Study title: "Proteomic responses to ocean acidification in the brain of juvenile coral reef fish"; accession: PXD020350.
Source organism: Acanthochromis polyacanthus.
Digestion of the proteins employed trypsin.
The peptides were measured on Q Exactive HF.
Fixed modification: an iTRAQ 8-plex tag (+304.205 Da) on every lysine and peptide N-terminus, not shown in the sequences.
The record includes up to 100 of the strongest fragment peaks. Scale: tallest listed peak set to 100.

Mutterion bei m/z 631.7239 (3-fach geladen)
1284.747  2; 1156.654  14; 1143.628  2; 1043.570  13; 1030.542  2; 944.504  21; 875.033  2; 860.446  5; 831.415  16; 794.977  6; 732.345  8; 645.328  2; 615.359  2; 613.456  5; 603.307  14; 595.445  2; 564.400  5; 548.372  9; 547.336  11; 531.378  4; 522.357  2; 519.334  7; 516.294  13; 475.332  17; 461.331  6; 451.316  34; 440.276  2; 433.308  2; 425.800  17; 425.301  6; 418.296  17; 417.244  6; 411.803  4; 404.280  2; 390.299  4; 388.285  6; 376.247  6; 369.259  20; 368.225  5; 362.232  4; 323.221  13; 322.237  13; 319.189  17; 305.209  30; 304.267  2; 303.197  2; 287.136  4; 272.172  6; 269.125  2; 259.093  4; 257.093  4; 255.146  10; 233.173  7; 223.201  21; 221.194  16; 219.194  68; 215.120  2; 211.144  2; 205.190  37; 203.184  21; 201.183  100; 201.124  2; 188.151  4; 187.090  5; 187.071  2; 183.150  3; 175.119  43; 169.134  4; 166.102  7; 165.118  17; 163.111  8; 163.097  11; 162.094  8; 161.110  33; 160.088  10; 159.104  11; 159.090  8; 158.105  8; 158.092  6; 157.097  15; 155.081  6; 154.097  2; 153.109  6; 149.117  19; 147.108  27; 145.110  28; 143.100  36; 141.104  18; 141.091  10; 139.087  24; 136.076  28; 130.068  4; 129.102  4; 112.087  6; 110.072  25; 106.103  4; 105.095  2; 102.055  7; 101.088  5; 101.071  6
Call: KLVIVEGELER
Chance of being right: 0.99
Competing matches: none
PTMs: only the fixed ones
Molecular formula: C71[13C]14H149N21[15N]2O24
Theoretical neutral mass: 1892.1556 Da
Order not fixed by the main ion series: G7-E8, L9-E10
Fragment annotation: y1 = 175.119, y3 = 417.244, y5 = 603.307, y6 = 732.345, y7 = 831.415, y8 = 944.504, y9 = 1043.570, y10 = 1156.654, b1^2 = 369.259, b2^2 = 425.800, b3^2 = 475.332, y1-NH3 = 158.092, y2-NH3 = 287.136, imm(E) = 102.055, imm(R-NH3) = 112.087, tag ion = 305.209